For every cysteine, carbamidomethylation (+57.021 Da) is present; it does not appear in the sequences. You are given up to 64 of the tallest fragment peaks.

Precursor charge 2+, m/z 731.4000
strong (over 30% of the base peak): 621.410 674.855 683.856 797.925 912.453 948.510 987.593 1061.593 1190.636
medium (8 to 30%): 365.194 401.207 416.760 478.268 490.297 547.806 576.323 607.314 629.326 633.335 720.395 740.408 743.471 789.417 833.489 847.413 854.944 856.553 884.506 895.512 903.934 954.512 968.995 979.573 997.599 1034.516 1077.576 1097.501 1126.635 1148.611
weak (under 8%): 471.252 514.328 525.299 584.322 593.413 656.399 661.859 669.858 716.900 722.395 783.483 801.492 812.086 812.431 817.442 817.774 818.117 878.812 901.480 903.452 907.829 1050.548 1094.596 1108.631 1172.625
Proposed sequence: SALELDLLEIMSK (confidence 0.85)
PTMs: none; Molecular formula: C64H112N14O22S; Calculated monoisotopic mass: 1460.7796 Da; Precursor error: +4.0 ppm; Intensity explained: 30%; Observed mass: 1460.785 Da
Annotation:
478.268: y4
607.314: y5
720.395: y6
833.489: y7
948.510: y8
1061.593: y9
1190.636: y10
401.207: b4
629.326: b6
1172.625: y10-18
722.395: precursor-18(2+)

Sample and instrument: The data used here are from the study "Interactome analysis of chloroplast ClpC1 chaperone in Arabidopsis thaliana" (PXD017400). The specimen is from Arabidopsis thaliana. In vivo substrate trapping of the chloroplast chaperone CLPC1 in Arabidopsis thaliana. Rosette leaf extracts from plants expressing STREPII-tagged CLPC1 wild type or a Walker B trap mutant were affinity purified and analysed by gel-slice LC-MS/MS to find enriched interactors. The sample: material: rosette leaf, StrepTactin affinity eluate. Proteolysis was carried out with trypsin. Acquisition was done on Q Exactive.